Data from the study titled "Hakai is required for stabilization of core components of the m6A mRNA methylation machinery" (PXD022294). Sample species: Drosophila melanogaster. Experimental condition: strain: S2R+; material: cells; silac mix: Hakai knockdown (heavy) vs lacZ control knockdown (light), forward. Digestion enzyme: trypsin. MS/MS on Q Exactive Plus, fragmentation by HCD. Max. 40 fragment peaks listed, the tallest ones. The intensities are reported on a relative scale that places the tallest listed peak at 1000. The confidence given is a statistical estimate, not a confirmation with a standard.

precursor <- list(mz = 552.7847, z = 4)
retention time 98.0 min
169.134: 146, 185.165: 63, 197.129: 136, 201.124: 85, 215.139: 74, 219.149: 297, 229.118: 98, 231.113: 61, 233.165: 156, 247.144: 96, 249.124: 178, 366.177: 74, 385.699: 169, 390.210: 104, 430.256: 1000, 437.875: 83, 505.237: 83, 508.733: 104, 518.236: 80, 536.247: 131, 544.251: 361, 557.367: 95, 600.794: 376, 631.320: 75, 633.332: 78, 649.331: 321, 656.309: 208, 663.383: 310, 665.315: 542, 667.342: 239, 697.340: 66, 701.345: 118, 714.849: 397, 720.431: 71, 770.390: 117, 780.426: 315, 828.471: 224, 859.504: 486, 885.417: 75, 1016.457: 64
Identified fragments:
- 390.210: y3 +SQR
- 505.237: y4 +D
- 633.332: y5 +K
- 770.390: y6 +H
- 385.699: y6++
- 885.417: y7 +D
- 1016.457: y8 +M
- 508.733: y8++
- 544.251: y9++ +A
- 600.794: y10++ +I
- 665.315: y11++ +E
- 714.849: y12++ +V
- 366.177: b3 +EHV
- 667.342: b6 +TSI
- 780.426: b7 +L
- 656.309: y11-H2O++
- 536.247: b5-H2O
- 649.331: b6-H2O
- 201.124: VT internal
- 229.118: VE internal
Best match: EHVTSILVEIAMDHKDSQR (prob. 0.99)
PTMs: none; Monoisotopic mass: 2207.1005 Da; Intensity explained: 51%; Bonds covered: 12 of 18; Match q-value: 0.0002; Measured neutral mass: 2207.110 Da